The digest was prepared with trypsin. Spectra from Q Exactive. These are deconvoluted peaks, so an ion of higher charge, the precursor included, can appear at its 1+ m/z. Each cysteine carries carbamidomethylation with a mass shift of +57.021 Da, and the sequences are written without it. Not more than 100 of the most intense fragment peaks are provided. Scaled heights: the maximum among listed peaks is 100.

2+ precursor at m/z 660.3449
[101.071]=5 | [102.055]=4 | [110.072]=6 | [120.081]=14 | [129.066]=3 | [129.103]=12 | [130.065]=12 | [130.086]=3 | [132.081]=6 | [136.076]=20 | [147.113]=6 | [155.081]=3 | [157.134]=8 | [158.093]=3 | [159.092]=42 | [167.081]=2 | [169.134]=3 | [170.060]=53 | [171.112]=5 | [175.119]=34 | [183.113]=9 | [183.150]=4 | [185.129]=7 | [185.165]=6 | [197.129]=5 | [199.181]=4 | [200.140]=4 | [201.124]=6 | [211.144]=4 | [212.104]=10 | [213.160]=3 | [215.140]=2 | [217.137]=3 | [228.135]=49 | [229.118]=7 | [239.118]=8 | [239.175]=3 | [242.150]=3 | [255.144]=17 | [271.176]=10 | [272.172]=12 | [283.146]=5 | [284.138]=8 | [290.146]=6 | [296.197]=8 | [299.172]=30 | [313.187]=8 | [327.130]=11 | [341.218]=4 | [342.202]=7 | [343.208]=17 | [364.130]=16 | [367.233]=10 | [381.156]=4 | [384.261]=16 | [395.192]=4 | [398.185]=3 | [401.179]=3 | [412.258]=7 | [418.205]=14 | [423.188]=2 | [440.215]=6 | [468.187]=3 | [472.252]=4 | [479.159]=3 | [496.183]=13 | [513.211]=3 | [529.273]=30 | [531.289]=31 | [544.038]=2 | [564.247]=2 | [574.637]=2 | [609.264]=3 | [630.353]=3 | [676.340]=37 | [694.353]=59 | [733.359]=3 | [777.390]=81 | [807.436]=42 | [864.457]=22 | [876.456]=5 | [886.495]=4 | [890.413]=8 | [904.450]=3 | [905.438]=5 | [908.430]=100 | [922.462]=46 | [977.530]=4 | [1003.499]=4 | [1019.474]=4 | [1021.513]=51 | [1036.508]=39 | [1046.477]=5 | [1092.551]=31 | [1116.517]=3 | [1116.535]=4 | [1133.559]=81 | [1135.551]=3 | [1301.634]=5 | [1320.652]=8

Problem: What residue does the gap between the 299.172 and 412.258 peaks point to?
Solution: gap=113.086; residue=leucine or isoleucine (L/I); residue mass=113.084

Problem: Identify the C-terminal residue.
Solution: Arginine (R)

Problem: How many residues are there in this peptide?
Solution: The peptide is 13 residues long.

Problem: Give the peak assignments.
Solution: y1 = 175.12; y2 = 272.17; y3 = 343.21; y4 = 472.25; y5 = 529.27; y6 = 676.34; y7 = 777.39; y8 = 908.43; y9 = 1021.51; y10 = 1092.55; b2 = 129.07; b3 = 228.14; b4 = 299.17; b5 = 412.26; y1-17 = 158.09; y2-17 = 255.14; y8-18 = 890.41; y9-18 = 1003.50; a2 = 101.07; a3 = 200.14; a4 = 271.18; a5 = 384.26; int(GVAL) = 341.22; immonium E = 102.06; immonium F = 120.08

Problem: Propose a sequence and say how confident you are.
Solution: AGVALMTFGEAPR
Confidence: 99%

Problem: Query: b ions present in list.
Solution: b2, b3, b4 and b5.

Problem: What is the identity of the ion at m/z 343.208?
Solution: You are looking at y3 at m/z 343.208, which corresponds to the last 3 residues (APR), charge 1+.

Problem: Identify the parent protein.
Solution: Translation initiation factor beta propellor-like domain-containing protein (Tb05.6E7.90, Q57UC1), residues 336 to 348.